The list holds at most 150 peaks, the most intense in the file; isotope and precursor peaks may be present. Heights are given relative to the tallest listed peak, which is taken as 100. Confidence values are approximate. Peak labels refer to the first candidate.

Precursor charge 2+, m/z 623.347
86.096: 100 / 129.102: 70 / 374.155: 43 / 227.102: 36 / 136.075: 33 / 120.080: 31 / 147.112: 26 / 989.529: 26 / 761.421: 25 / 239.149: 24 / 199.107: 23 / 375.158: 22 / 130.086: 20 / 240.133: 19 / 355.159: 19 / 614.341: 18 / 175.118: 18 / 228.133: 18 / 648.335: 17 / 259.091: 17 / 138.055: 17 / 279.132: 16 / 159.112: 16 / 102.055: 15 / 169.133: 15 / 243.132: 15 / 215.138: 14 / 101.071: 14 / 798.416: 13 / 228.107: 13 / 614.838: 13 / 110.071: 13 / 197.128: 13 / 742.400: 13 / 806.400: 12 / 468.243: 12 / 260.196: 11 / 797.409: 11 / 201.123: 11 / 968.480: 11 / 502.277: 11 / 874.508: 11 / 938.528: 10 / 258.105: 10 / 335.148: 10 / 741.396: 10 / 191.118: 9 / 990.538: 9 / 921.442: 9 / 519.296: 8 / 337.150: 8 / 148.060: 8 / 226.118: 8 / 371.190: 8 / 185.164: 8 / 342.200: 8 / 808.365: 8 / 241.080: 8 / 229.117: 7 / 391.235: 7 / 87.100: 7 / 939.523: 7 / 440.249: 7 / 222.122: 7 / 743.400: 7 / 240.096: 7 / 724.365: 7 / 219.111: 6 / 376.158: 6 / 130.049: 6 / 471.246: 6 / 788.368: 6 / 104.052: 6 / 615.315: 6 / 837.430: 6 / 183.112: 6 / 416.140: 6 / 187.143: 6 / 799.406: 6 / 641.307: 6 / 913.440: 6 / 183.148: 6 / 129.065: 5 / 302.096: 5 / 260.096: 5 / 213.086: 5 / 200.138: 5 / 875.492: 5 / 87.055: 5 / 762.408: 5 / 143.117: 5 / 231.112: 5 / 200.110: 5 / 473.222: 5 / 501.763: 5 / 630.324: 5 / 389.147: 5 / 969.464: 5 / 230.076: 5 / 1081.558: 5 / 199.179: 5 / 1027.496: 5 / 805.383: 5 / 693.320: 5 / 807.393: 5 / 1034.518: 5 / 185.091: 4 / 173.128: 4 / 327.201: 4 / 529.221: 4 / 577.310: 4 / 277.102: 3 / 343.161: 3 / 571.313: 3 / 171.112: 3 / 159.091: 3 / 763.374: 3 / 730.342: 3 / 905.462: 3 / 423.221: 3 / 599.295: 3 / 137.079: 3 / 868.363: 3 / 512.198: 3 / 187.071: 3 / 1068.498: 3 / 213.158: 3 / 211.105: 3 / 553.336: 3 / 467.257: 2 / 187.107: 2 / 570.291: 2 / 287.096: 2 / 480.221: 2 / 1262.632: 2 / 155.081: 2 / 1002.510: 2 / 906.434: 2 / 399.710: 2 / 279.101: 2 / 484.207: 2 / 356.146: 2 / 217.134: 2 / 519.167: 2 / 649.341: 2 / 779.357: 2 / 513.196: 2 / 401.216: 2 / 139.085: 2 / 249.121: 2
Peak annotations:
- Imm-L/I, 86.096
- Imm-L/I M+1, 87.100
- a1, 101.071
- Imm-E, 102.055
- Imm-M, 104.052
- y1-H2O, 129.102
- y1-NH3, 130.086
- y1, 147.112
- b2-H2O, 239.149
- b2-NH3, 240.133
- y2, 260.196
- internal DLL, 342.200
- b3-NH3, 355.159
- internal LEQ, 371.190
- internal EQM, 389.147
- y3, 391.235
- b4-H2O, 467.257
- b4-NH3, 468.243
- internal DLLE, 471.246
- y4, 519.296
- precursor-H2O 2+, 614.341
- precursor-H2O 2+ M+1, 614.838
- y5-H2O, 630.324
- y5, 648.335
- y5 M+1, 649.341
- y6, 761.421
- y7, 874.508
- b8-H2O, 968.480
- b8-NH3, 969.464
- y8, 989.529
- y8 M+1, 990.538
- b9-H2O, 1081.558
Potential peptides:
* QKDLLEQMLK (confidence 99%)
Modifications: none
Formula: C54H96N14O17S
Monoisotopic mass: 1244.6799 Da
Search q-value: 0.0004
From protein: TraB domain-containing protein (MEDL_27325, A0A8S3RWN0)
Species: Mytilus edulis
Neutral mass: 1244.679 Da
Residues the ladder does not order: Q1-K2

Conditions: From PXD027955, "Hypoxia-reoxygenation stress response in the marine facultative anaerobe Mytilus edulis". Sampled organism(s): Mytilus edulis. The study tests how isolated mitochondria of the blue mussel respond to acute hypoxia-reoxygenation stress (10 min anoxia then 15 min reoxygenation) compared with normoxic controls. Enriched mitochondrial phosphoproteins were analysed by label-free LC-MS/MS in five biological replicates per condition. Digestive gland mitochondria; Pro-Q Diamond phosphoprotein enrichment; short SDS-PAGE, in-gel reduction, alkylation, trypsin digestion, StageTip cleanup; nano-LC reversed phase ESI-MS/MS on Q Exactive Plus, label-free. Recorded for this sample: material: digestive gland mitochondria; extract: phosphoprotein enrichment; treatment: normoxic control. Digested with trypsin.